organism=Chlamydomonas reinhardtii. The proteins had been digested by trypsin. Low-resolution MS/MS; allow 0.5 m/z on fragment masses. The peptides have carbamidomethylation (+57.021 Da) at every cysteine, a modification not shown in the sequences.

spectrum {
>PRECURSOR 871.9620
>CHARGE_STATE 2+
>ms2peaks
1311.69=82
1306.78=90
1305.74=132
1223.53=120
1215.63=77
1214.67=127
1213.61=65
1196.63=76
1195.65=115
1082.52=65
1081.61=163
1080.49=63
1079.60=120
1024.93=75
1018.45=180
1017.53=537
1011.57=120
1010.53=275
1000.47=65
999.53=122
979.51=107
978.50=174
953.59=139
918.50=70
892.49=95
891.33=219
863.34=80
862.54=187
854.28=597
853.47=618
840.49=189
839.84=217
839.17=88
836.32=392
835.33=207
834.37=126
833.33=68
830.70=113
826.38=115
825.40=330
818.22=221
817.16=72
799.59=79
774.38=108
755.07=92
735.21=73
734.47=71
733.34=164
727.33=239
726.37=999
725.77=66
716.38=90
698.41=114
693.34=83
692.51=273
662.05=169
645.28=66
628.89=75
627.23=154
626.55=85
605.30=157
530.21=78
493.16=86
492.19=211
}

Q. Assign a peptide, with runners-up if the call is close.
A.
* AYLAENAGKVPVGSNPR [almost certain]

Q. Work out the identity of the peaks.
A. {"y7": 726.37, "b10": 1017.53, "y16++": 836.32, "y8": 825.40, "y10": 1010.53, "y7 iso1": 727.33, "b10 iso1": 1018.45, "b7": 733.34, "y11": 1081.61, "y9": 953.59, "b10-H2O": 999.53, "y10 iso1": 1011.57, "y12": 1195.65, "y8 iso1": 826.38, "y14++": 698.41, "y15++": 755.07, "b7-NH3": 716.38, "b7 iso1": 734.47, "b9": 918.50, "b6-NH3": 645.28, "b12": 1213.61, "y11 iso1": 1082.52}

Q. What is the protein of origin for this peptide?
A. Large ribosomal subunit protein bL28c (CHLRE_06g265800v5, A8HWS8), residues 121 to 137.